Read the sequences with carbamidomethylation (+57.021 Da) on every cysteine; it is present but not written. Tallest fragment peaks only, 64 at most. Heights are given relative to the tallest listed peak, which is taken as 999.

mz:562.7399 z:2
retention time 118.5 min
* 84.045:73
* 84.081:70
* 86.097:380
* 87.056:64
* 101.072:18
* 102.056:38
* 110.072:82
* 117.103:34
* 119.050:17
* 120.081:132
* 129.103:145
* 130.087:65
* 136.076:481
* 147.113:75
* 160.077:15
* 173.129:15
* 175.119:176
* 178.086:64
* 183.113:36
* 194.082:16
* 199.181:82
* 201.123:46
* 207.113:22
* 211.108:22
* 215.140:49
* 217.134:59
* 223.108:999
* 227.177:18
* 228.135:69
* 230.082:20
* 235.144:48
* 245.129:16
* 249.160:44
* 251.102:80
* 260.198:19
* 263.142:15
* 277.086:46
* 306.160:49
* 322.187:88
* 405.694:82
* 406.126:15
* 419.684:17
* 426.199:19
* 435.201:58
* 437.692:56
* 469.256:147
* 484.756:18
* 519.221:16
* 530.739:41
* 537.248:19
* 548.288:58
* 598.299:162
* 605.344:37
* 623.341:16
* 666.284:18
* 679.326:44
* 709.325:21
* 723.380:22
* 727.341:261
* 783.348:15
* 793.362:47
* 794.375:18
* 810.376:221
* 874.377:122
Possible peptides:
1) SYM(+15.99)EEFFR (confidence 0.99)
Modified residues: oxidation on M3
Chemical formula: C51H69N11O16S
Mass error: +0.7 ppm
Cleavages seen: 7 of 7
Species: Helicobacter pylori
Peptide ends: one end was not made by the enzyme
Interpreted peaks: immonium E-H2O (84.045), immonium E (102.056), immonium F (120.081), immonium Y (136.076), y1 (175.119), a2 (223.108), b2 (251.102), int. M(+15.99)E (277.086), y2 (322.187), y6-CH4SO^2 (405.694), int. M(+15.99)EE (406.126), y6^2 (437.692), y3 (469.256), y7^2 (519.221), p-CH4SO^2 (530.739), y4 (598.299), y5-H2O (709.325), y5 (727.341), y6-CH4SO (810.376), y6 (874.377)

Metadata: Sample details: organism: Helicobacter pylori. Digestion enzyme: trypsin.